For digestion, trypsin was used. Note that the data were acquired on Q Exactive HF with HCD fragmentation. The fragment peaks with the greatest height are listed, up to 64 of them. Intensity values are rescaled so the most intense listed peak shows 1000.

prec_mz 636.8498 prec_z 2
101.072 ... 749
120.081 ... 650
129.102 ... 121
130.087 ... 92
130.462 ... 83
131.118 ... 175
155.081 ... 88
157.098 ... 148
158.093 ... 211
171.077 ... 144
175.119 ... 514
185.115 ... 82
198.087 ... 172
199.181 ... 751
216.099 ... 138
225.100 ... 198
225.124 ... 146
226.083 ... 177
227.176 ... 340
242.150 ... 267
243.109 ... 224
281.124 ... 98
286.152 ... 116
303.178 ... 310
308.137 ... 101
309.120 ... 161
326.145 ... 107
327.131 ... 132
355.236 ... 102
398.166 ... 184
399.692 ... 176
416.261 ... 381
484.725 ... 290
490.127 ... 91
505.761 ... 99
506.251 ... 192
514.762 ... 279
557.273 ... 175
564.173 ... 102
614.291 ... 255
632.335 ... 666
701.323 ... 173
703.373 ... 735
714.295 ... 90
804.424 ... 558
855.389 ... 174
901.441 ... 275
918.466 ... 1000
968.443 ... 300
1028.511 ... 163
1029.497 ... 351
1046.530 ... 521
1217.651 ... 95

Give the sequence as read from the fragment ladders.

Neutral precursor mass: 1271.685 Da, from m/z 636.8498 at charge 2+.

y-ion series, C-terminus onward, starting at 19.018 (water plus a proton):
y1 175.119: +156.101 = R
y? 303.178: +128.059 = maybe Q, or A + G; order not shown
y? 416.261: +113.083 = L/I
y? 632.335: +216.074 = maybe C + L/I, or D + T, or E + S; order not shown
y? 703.373: +71.038 = A
y? 804.424: +101.051 = T
y? 918.466: +114.042 = N
y? 1046.530: +128.064 = Q
How far from the last y ion to MH+? 226.16 = a mass that would fit L/I + L/I

b-ion series, N-terminus onward, starting at 1.007 (a proton):
b2 227.176: +226.169 = a mass that would fit L/I + L/I
b3 355.236: +128.060 = Q

These singly charged ions give only part of the sequence: [gap 226.169]QNTA[gap 216.074]L[gap 128.059]R. L = Leu or Ile.

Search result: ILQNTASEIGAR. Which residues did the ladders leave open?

226.169: IL, 226.168 by calculation
216.074: SE, 216.075 by calculation
128.059: GA, 128.059 by calculation
The whole peptide comes to 1271.683 Da, against 1271.685 measured.

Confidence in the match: near certain, 99%
Peak annotations: 175.119 y1+; 303.178 y3+; 416.261 y4+; 632.335 y6+; 703.373 y7+; 804.424 y8+; 918.466 y9+; 1046.530 y10+; 227.176 b2+; 355.236 b3+; 158.093 y1-NH3+; 286.152 y3-NH3+; 901.441 y9-NH3+; 1028.511 y10-H2O+; 1029.497 y10-NH3+; 514.762 y10-H2O++; 199.181 a2+; 198.087 internal-NT-H2O; 216.099 internal-NT; 242.150 internal-LQ; 243.109 internal-QN; 101.072 Q immonium